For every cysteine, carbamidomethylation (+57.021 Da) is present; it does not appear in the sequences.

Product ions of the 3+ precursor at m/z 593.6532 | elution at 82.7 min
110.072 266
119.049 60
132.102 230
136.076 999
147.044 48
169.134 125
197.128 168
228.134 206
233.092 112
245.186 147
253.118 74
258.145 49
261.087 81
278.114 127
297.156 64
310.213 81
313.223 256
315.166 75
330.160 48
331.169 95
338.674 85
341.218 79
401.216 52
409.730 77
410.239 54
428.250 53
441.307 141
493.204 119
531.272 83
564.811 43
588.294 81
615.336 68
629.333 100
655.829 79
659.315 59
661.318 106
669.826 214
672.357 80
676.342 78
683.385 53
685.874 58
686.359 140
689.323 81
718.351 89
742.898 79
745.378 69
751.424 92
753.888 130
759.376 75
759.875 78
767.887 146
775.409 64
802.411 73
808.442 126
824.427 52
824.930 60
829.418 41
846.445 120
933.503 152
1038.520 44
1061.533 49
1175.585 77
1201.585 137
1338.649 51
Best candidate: YNELRVAPEEHPVLL
Assignment confidence: 99%
PTMs: none; Monoisotopic mass: 1777.9363 Da; Mass error: +0.8 ppm; Matched intensity: 63%; Bonds covered: 10 of 14; Observed mass: 1777.938 Da; Residues whose order the peaks leave open: E3-R5, P8-E10
Ion assignments:
* 110.072 = imm. H
* 132.102 = y1+
* 136.076 = imm. Y
* 169.134 = int(PV-CO)
* 197.128 = int(PV)
* 245.186 = y2+
* 261.087 = b2-NH3+
* 278.114 = b2+
* 310.213 = int(PVL)
* 330.160 = b5-NH3++
* 338.674 = b5++
* 441.307 = y4+
* 493.204 = int(PEEH)
* 659.315 = b5-NH3+
* 661.318 = b11-NH3++
* 669.826 = b11++
* 676.342 = b5+
* 689.323 = int(PEEHPV)
* 718.351 = b12++
* 751.424 = y13++
* 759.376 = b13-NH3++
* 759.875 = b13-NH3++ isotope
* 767.887 = b13++
* 775.409 = b6+
* 808.442 = y14++
* 824.427 = b14++
* 824.930 = b14++ isotope
* 829.418 = b7-NH3+
* 846.445 = b7+
* 933.503 = y8+
* 1201.585 = b10+
* 1338.649 = b11+

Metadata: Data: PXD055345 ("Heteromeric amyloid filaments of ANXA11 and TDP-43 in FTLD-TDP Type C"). Species of origin: Homo sapiens. Conditions of this sample: material: prefrontal cortex, sarkosyl-insoluble filament extract; clinical group: FTLD-TDP type C; extract: sarkosyl-insoluble, chymotrypsin digest; fraction: 3. The proteins underwent chymotrypsin digestion. Instrument: Q Exactive Plus; fragmentation: HCD.